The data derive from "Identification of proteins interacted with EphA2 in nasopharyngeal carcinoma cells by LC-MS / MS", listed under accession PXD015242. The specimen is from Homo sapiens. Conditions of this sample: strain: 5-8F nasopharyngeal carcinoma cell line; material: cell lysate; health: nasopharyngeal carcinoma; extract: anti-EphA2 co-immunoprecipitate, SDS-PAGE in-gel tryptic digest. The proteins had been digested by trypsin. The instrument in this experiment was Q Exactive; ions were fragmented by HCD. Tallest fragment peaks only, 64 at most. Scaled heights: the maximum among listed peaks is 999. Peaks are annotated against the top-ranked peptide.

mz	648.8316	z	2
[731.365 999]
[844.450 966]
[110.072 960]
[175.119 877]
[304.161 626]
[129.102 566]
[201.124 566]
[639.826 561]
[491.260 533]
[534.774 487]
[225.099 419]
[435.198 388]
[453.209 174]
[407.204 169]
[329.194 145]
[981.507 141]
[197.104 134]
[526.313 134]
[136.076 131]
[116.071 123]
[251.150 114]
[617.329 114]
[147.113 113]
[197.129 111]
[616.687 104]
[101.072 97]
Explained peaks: y1 (175.119); y2 (304.161); y5 (617.329); y6 (731.365); y7 (844.450); y8 (981.507); y8++ (491.260); y9++ (534.774); b4 (453.209); b4-H2O (435.198); a2 (201.124); prec-H2O++ (639.826); int(SH-CO) (197.104); int(SH) (225.099); int(HL) (251.150); Imm-H (110.072)
First choice: EVSHLNALEER
ID confidence: 99%
PTMs: none
Elemental formula: C54H89N17O20
Mass error: +1.3 ppm
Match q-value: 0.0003
Order taken from the database: E1-V2, A7-E9